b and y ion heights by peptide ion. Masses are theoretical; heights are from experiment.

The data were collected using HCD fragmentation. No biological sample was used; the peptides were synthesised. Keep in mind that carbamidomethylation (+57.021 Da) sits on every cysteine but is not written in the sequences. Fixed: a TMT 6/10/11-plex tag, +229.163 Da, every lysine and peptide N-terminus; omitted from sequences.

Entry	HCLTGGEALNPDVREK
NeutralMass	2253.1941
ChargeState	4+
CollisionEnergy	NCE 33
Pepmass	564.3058
#M/Z;norm. int.;annotation
264.134;4848;b2^2
320.676;2424;b3^2
367.229;3332;b1
371.199;1817;b4^2
376.276;2121;y1
380.748;8788;y4^2
399.710;1970;b5^2
428.221;1970;b6^2
486.787;4243;y6^2
492.742;3029;b7^2
505.318;454;y2
527.260;5151;b2
528.261;3181;b8^2
543.809;5302;y7^2
600.351;6210;y8^2
635.869;6210;y9^2
640.344;2424;b3
700.391;2727;y10^2
728.901;3635;y11^2
741.392;1212;b4
757.412;9999;y12^2
760.488;606;y4
798.413;303;b5
807.936;6210;y13^2
855.434;606;b6
972.568;606;y6
984.477;454;b7
1086.610;454;y7

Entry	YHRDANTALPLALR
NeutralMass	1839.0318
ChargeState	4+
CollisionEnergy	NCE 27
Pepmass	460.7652
#M/Z;norm. int.;annotation
175.119;500;y1
285.192;4399;y5^2
288.203;200;y2
329.505;200;b6^3
341.734;100;y6^2
359.240;1700;y3
363.188;600;b7^3
386.867;100;b8^3
401.214;200;b4^2
472.324;1700;y4
493.754;1000;b6^2
530.292;900;b2
544.278;4499;b7^2
569.377;7499;y5
579.796;9999;b8^2
636.338;3100;b9^2
682.461;400;y6

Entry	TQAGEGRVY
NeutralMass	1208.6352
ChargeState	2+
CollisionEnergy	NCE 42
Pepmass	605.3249
#M/Z;norm. int.;annotation
182.081;3100;y1
281.150;2199;y2
331.218;7402;b1
437.251;500;y3
459.276;8398;b2
465.254;7900;b7^2
494.272;9999;y4
514.788;800;b8^2
530.314;6401;b3
587.335;8500;b4
623.315;500;y5
680.336;2800;y6
716.378;9301;b5
751.373;3798;y7
773.399;5200;b6
879.432;3000;y8

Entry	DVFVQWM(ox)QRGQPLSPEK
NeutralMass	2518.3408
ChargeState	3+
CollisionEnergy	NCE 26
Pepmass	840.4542
#M/Z;norm. int.;annotation
345.197;9999;b1
376.276;9999;y1
444.266;5000;b2
591.334;5000;b3
602.371;9999;y3
689.403;9999;y4
690.402;9999;b4
810.911;9999;b11^2
818.461;9999;b5
899.540;9999;y6

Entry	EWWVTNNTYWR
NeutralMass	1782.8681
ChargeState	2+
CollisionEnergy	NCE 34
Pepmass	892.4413
#M/Z;norm. int.;annotation
175.119;3798;y1
359.213;9999;b1
361.198;900;y2
524.262;800;y3
545.292;5400;b2
625.309;500;y4
731.371;4399;b3
739.352;700;y5
830.440;4599;b4
853.395;1100;y6
931.488;1400;b5
954.443;3300;y7
1045.530;500;b6
1053.511;3000;y8
1159.573;600;b7
1239.591;2500;y9
1260.621;700;b8
1425.670;1999;y10

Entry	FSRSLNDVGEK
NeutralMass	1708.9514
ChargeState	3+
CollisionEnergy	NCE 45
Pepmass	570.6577
#M/Z;norm. int.;annotation
310.690;3000;b3^2
354.206;900;b4^2
376.276;6699;y1
377.239;2900;b1
410.748;300;b5^2
464.271;2199;b2
467.769;1600;b6^2
505.318;1899;y2
525.282;8300;b7^2
562.340;9999;y3
574.817;300;b8^2
620.372;400;b3
661.408;4099;y4
667.367;300;y10^2
667.849;500;b10^2
707.404;300;b4
776.435;1899;y5
890.478;900;y6
934.531;600;b6
1003.562;200;y7
1049.558;2400;b7
1090.594;300;y8
1148.626;200;b8
1205.648;200;b9
1334.690;200;b10